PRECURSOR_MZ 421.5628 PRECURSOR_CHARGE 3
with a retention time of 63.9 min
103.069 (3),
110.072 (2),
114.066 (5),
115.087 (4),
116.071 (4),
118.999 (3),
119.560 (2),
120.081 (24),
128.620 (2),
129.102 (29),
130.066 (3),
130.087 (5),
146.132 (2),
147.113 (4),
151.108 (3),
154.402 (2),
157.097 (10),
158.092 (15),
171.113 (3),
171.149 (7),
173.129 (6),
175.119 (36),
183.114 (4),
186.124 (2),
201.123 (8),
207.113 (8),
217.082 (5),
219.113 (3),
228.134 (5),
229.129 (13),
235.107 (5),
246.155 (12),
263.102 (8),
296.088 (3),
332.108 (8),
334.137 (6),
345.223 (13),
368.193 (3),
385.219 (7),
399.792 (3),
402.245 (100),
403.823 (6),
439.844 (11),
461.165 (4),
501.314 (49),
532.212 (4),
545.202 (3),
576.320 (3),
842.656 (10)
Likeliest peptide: LSEDFAVVGVAR - 0.99
Formula: C56H91N15O18
Monoisotopic mass: 1261.6667 Da
Error: -0.1 ppm
Annotation:
103.069 (3) (unknown),
110.072 (2) (unknown),
114.066 (5) (unknown),
115.087 (4) (unknown),
116.071 (4) (unknown),
118.999 (3) (unknown),
119.560 (2) (unknown),
120.081 (24) (imm F),
128.620 (2) (unknown),
129.102 (29) (internal VG-CO),
130.066 (3) (unknown),
130.087 (5) (unknown),
146.132 (2) (unknown),
147.113 (4) (unknown),
151.108 (3) (unknown),
154.402 (2) (unknown),
157.097 (10) (internal VG),
158.092 (15) (y1-NH3+),
171.113 (3) (internal AV),
171.149 (7) (unknown),
173.129 (6) (a2+),
175.119 (36) (y1+),
183.114 (4) (b2-H2O+),
186.124 (2) (unknown),
201.123 (8) (b2+),
207.113 (8) (unknown),
217.082 (5) (internal SE),
219.113 (3) (internal FA),
228.134 (5) (internal GVA),
229.129 (13) (y2-NH3+),
235.107 (5) (internal DF-CO),
246.155 (12) (y2+),
263.102 (8) (internal DF),
296.088 (3) (unknown),
332.108 (8) (internal SED),
334.137 (6) (internal DFA),
345.223 (13) (y3+),
368.193 (3) (unknown),
385.219 (7) (y4-NH3+),
399.792 (3) (unknown),
402.245 (100) (y4+),
403.823 (6) (unknown),
439.844 (11) (unknown),
461.165 (4) (unknown),
501.314 (49) (y5+),
532.212 (4) (unknown),
545.202 (3) (unknown),
576.320 (3) (unknown),
842.656 (10) (unknown)

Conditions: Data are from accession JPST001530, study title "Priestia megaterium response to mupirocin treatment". Organism of origin: Priestia megaterium NBRC 15308 = ATCC 14581. The study examines the expression of two isoleucyl-tRNA synthetase genes (ileS1, constitutive; ileS2, stress-induced and conferring mupirocin resistance) in Priestia megaterium. Cells were grown under control conditions and with mupirocin, and their proteomes were analysed. Sample conditions: strain: NBRC 15308 (ATCC 14581). The protease here was trypsin. The data come from Q Exactive.